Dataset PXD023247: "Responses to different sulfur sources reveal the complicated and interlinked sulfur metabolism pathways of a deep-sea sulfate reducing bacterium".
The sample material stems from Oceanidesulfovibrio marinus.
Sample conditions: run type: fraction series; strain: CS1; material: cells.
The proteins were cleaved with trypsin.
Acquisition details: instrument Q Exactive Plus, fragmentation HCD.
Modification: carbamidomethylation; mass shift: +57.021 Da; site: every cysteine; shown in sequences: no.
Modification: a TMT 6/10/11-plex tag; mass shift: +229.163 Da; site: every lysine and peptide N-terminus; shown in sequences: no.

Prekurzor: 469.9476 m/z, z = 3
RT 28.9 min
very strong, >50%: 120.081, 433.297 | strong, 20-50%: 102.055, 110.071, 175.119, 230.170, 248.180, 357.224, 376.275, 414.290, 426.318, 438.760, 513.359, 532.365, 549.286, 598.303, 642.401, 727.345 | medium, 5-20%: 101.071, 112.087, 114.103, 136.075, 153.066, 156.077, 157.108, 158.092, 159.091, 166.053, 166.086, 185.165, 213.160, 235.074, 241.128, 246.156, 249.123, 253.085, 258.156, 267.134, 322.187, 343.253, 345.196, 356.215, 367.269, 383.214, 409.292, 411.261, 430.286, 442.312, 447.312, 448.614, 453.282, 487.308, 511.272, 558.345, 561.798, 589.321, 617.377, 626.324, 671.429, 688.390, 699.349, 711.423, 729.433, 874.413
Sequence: IAVESM(+15.99)VGK (99%)
Formula: C56[13C]8H112N12[15N]2O18S
Monoisotopic mass: 1406.8209 Da
Backbone bonds with an ion: 8 of 8
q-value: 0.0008
Order taken from the database: none
Assigned peaks: 102.055 is immonium E, 230.170 is intact tag, 343.253 is b_1, 376.275 is y_1, 414.290 is b_2, 433.297 is y_2, 448.614 is precursor-CH4SO^3, 513.359 is b_3, 532.365 is y_3, 642.401 is b_4, 711.423 is b_5-H2O, 729.433 is b_5